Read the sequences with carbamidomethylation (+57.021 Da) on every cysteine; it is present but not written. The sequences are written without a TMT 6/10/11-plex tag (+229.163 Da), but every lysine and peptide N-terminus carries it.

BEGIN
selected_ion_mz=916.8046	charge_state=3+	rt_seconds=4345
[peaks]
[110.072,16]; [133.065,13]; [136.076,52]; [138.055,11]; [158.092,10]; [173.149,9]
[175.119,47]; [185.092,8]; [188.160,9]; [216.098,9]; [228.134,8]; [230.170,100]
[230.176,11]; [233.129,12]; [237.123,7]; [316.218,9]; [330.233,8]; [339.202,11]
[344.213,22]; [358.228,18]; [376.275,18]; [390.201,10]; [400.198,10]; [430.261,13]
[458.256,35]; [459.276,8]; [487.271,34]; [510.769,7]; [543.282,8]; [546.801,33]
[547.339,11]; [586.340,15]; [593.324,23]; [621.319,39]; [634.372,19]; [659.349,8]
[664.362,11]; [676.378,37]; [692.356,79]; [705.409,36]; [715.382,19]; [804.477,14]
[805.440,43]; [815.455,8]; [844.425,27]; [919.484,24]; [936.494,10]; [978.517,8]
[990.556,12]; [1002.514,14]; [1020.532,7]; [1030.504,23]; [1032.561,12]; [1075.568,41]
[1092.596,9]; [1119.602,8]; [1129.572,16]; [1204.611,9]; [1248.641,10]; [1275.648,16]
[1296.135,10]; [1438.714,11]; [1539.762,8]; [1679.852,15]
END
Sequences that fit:
- NNYALNTTATYAEPYRPIQYR	secure
Modifications: only the fixed ones; Chemical formula: C121[13C]4H187N32[15N]O37; Calculated mass: 2747.3870 Da; Precursor mass error: +1.8 ppm; Share of listed intensity explained: 61%; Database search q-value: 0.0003; Species: Homo sapiens; Measured neutral mass: 2747.392 Da; Order not fixed by the main ion series: T8-E13, P14-R16, P17-Y20
Peak annotations: 136.076 (Imm-Y) | 158.092 (y1-NH3) | 175.119 (y1) | 216.098 (int. NT) | 228.134 (int. LN) | 230.170 (cleaved tag) | 316.218 (a1) | 339.202 (int. PIQ) | 344.213 (b1) | 430.261 (a2) | 458.256 (b2) | 546.801 (y8^2) | 593.324 (a3) | 621.319 (b3) | 659.349 (y5-NH3) | 664.362 (a4) | 676.378 (y5) | 692.356 (b4) | 805.440 (b5) | 815.455 (y6-NH3) | 919.484 (b6) | 978.517 (y7-NH3) | 1002.514 (b7-H2O) | 1020.532 (b7) | 1075.568 (y8-NH3) | 1092.596 (y8) | 1204.611 (y9-NH3) | 1275.648 (b10-H2O) | 1438.714 (b11-H2O) | 1539.762 (y12-NH3)

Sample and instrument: The sample was sourced from Homo sapiens. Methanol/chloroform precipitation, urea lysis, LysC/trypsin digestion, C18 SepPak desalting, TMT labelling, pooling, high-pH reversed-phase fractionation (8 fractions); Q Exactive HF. Recorded for this sample: run type: fraction series; material: cells; fraction: 3. Protease used: trypsin. For these measurements the instrument was Q Exactive HF and fragmentation was done by HCD.